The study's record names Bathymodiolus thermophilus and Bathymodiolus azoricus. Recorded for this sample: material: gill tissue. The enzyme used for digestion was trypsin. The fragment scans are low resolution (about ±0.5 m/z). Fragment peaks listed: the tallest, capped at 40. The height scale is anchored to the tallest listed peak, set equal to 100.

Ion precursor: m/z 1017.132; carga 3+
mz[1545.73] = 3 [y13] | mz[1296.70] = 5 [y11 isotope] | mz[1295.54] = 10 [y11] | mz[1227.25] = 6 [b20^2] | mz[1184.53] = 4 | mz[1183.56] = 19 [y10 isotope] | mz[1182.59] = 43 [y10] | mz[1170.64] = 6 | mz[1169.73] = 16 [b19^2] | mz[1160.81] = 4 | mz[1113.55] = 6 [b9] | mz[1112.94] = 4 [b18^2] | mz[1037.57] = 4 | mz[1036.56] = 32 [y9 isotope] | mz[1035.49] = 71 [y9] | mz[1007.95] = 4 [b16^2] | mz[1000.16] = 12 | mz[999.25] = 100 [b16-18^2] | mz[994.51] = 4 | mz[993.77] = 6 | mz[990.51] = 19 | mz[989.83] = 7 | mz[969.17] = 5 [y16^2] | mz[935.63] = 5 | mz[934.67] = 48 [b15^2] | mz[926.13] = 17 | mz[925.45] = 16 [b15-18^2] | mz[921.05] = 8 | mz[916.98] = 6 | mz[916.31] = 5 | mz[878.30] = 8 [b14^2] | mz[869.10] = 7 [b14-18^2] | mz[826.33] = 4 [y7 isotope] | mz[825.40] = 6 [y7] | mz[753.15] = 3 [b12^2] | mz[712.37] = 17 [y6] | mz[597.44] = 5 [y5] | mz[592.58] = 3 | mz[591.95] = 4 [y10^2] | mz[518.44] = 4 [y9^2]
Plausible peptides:
  TDYM(+15.99)HFQSSPFFSYLFPLIDYDSGR (confidence 90%)
PTMs: oxidation on M4; Calculated monoisotopic mass: 3048.3640 Da; Bond coverage: 8 of 24